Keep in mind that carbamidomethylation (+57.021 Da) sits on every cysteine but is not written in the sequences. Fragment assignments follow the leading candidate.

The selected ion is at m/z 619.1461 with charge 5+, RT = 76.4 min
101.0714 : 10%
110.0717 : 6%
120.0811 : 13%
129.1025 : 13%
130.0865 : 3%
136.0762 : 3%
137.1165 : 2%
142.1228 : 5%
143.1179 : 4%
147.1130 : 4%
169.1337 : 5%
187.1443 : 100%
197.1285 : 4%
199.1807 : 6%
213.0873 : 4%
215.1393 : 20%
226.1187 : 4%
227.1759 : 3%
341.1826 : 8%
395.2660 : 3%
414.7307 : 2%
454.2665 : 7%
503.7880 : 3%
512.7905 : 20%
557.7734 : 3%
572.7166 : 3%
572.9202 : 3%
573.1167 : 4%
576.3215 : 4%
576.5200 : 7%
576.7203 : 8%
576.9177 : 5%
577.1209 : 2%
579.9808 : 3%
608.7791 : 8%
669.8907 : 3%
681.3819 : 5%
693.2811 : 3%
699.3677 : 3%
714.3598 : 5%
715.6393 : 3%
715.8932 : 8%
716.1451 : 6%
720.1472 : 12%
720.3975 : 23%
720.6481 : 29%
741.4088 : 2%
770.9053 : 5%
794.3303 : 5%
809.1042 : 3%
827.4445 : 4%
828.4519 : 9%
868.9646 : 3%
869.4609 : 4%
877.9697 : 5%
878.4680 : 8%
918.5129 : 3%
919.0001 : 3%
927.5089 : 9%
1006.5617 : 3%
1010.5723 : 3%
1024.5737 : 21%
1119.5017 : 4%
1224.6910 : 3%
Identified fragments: 110.0717 imm(H) | 120.0811 imm(F) | 129.1025 y1-H2O | 130.0865 y1-NH3 | 147.1130 y1 | 187.1443 a2 | 197.1285 b2-H2O | 199.1807 int. II-CO | 213.0873 int. PD | 215.1393 b2 | 227.1759 int. II | 341.1826 int. PDK | 414.7307 y6++ | 454.2665 int. IPDK | 512.7905 y8++ | 576.3215 y27^5 | 576.5200 y27^5 isotope | 576.7203 y27^5 2nd isotope | 576.9177 y27^5 3rd isotope | 681.3819 y5 | 741.4088 int. PVFHLF | 828.4519 y6 | 868.9646 b18-H2O++ | 869.4609 b18-NH3++ | 877.9697 b18++ | 878.4680 b18++ isotope | 1024.5737 y8 | 1224.6910 y10
Best hit: TIPDKIGSTSGAEAANKIITVPVFHLFHK (strong, 90%)
Calculated monoisotopic mass: 3090.6866 Da
Explained intensity: 60%
Precursor neutral mass: 3090.694 Da
Order not shown by the fragments: T1-I2, P3-I18, T20-V21, P22-V23, H25-H28

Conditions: Sample species: Homo sapiens. Sample details: extract: whole proteome; method: triplex SILAC (light/medium/heavy), basic reversed-phase fractionation, Q Exactive; silac mix: light DMSO, medium lenalidomide 1 uM, heavy lenalidomide 10 uM; fraction: 10. Proteins were cut into peptides with trypsin. Fragmentation technique: HCD.